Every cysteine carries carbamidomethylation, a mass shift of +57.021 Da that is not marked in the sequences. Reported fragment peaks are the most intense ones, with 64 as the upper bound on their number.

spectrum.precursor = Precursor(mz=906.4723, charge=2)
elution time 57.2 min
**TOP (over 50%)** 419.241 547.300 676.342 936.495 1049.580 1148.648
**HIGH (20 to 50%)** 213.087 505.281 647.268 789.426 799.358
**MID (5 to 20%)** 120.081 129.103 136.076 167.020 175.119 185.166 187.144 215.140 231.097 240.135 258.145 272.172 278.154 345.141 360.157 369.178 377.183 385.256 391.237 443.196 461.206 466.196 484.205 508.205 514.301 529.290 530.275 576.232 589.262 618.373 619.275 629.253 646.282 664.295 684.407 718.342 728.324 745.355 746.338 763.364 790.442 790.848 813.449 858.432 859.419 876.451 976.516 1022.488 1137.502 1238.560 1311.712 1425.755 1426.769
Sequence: GVTENYVIFLEQPFR (confidence 0.99)
Molecular formula: C85H126N20O24
Mass error: +2.6 ppm
From protein: Beta,beta-carotene 15,15'-dioxygenase (BCO1, Q9HAY6)
Position in protein: 240-254
Residues whose order the peaks leave open: G1-T3, P13-F14
Fragment annotation:
120.08: immonium F
129.10: a2
136.08: immonium Y
175.12: y1
213.09: TE-H2O internal
231.10: TE internal
240.14: b3-H2O
258.15: b3
345.14: TEN internal
369.18: b4-H2O
377.18: NYV internal
419.24: y3
484.21: b5-NH3
508.21: TENY internal
529.29: y4-H2O
530.28: y4-NH3
547.30: y4
646.28: b6-H2O
647.27: b6-NH3
664.30: b6
676.34: y5
745.36: b7-H2O
746.34: b7-NH3
763.36: b7
789.43: y6
858.43: b8-H2O
859.42: b8-NH3
876.45: b8
936.50: y7
1049.58: y8
1148.65: y9
1311.71: y10
1425.76: y11
1426.77: y11 13C

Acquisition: The sample was obtained from Homo sapiens. The spectra were recorded with HCD fragmentation.